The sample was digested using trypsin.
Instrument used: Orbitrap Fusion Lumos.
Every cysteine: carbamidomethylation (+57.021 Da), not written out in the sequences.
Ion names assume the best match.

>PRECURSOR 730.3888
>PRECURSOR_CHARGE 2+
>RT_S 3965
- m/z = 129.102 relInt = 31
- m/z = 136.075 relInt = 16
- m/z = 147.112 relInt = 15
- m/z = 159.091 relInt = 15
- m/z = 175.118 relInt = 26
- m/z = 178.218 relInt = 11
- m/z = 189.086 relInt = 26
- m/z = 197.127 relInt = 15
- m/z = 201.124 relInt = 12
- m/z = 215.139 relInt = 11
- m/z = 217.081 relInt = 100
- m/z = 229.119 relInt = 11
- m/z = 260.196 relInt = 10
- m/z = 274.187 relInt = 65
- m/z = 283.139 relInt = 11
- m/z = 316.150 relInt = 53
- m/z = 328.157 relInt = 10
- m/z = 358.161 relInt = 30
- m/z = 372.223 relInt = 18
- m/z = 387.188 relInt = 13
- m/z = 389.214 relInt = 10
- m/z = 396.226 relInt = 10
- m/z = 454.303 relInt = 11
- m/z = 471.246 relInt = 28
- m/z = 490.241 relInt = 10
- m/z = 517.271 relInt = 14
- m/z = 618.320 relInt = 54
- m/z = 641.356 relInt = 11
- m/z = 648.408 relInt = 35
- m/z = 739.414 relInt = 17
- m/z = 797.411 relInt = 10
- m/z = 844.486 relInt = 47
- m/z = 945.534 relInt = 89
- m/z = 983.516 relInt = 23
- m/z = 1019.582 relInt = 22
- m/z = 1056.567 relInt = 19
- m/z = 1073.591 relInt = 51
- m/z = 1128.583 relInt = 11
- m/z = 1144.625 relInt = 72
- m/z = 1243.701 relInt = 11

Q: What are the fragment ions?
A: 175.118 -> y1 +R, 274.187 -> y2 +V, 389.214 -> y3 +D, 517.271 -> y4 +Q, 618.320 -> y5 +T, 844.486 -> y7 +LL, 945.534 -> y8 +T, 1073.591 -> y9 +Q, 1144.625 -> y10 +A, 1243.701 -> y11 +V, 217.081 -> b2 +SE, 316.150 -> b3 +V, 387.188 -> b4 +A, 1056.567 -> y9-NH3, 189.086 -> a2, 197.127 -> internal-TL-H2O, 201.124 -> internal-EV-CO, 215.139 -> internal-TL, 229.119 -> internal-EV

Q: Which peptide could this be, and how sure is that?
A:
  SEVAQTLLTQDVR (0.99)

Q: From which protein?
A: 1-acyl-sn-glycerol-3-phosphate acyltransferase alpha (AGPAT1, Q99943), residues 160 to 172.

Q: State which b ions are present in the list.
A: b2, b3 and b4.

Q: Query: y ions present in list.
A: y1, y2, y3, y4, y5, y7, y8, y9, y10 and y11.